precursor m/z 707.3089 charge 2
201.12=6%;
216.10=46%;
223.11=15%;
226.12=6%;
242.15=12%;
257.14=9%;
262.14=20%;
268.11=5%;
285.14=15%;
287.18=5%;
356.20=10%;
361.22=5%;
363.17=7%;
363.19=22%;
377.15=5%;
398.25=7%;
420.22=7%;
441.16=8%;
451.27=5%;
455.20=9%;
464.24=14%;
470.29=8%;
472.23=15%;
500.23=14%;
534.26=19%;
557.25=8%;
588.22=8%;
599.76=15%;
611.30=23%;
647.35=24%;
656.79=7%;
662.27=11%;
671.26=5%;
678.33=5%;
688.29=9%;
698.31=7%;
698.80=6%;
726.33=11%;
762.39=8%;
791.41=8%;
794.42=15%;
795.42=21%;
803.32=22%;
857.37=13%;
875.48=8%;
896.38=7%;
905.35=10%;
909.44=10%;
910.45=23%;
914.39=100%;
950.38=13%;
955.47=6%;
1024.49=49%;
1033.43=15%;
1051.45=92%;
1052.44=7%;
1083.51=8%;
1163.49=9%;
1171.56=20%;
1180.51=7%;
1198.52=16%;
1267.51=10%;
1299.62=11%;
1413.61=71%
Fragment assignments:
- y2 +DK, 262.14
- y3 +T, 363.19
- y4 +T, 464.24
- y5 +F, 611.30
- y6 +D, 726.33
- y7 +M, 857.37
- y8 +G, 914.39
- y9 +H, 1051.45
- y10 +F, 1198.52
- y10++, 599.76
- y11++ +N, 656.79
- b2 +TN, 216.10
- b3 +F, 363.17
- b4 +H, 500.23
- b5 +G, 557.25
- b6 +M, 688.29
- b7 +D, 803.32
- b8 +F, 950.38
- b11 +TTD, 1267.51
- y8-H2O, 896.38
- y10-H2O, 1180.51
- b6-NH3, 671.26
- a4, 472.23
- precursor-H2O++, 698.31
- precursor-NH3++, 698.80
- precursor, 1413.61
- internal FH-CO, 257.14
- internal FH, 285.14
- internal HGMD, 441.16
Shortlist:
  TNFHGMDFTTDK (firm, 99%)
Modifications: none
Elemental formula: C61H88N16O21S
Error: +0.1 ppm
Cleavages seen: 11 of 11

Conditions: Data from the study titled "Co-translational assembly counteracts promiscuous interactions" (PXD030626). The specimen is from Saccharomyces cerevisiae. The sample: material: affinity pull-down eluate. Proteolytic enzyme: trypsin. Acquisition instrument: Orbitrap Fusion Lumos. Charge deconvolution was applied to those fragments whose charge was readable.